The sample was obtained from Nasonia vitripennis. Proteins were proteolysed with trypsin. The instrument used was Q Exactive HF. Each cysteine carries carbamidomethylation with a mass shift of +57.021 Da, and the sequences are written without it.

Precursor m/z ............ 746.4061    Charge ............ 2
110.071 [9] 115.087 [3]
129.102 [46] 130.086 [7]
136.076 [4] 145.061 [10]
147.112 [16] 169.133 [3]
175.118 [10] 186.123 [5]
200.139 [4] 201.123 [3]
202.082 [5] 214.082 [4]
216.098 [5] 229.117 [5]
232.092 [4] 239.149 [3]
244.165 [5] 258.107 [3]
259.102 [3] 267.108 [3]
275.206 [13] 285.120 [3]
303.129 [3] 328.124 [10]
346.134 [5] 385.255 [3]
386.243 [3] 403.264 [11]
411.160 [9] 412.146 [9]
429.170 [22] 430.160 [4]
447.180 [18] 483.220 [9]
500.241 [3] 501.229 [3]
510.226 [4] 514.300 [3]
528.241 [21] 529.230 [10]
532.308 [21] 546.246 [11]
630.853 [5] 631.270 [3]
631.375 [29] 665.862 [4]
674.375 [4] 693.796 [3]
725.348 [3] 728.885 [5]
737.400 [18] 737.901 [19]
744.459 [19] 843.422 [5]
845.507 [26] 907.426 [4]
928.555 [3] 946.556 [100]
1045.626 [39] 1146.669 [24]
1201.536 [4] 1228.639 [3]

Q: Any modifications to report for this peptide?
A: No, none.

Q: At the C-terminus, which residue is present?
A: The residue is lysine (K).

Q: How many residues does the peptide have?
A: Its length is 14 residues.

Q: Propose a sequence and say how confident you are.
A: SGSNTVTTLVEQKK
Match confidence: secure
Lower-ranked matches: n/a

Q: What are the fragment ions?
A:
y8: 946.556
y1-H2O: 129.102
y9: 1045.626
y5: 631.375
y7: 845.507
y10: 1146.669
b5-H2O: 429.170
b6-H2O: 528.241
y4: 532.308
y6: 744.459
p-H2O++ iso1: 737.901
p-H2O++: 737.400
b5: 447.180
y1: 147.112
y2: 275.206
y3: 403.264
b6: 546.246
b4-H2O: 328.124
b2: 145.061
y1-NH3: 130.086
int VE: 229.117
b4: 346.134
b9-H2O: 843.422
int NT: 216.098
int SN: 202.082
y11++: 630.853
b5-NH3: 430.160
y12-NH3++: 665.862
y12++: 674.375
b3: 232.092
b3-H2O: 214.082
y3-NH3: 386.243
int EQ: 258.107
int SNT: 303.129
int TV: 201.123
y4-H2O: 514.300
y3-H2O: 385.255
int SNT-H2O: 285.120
int GSN: 259.102

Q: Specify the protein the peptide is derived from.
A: 60S ribosomal protein L7a (A0A7M6UVP5), residues 140 to 153.

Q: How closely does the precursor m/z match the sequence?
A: Error in ppm: +2.4 (calculated m/z 746.4043).

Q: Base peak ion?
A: m/z 946.556 is due to y8, that is, the last 8 residues (TTLVEQKK), charge 1+.

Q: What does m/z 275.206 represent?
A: The annotation at m/z 275.206 is y2, which stands for the last 2 residues (KK), charge 1+.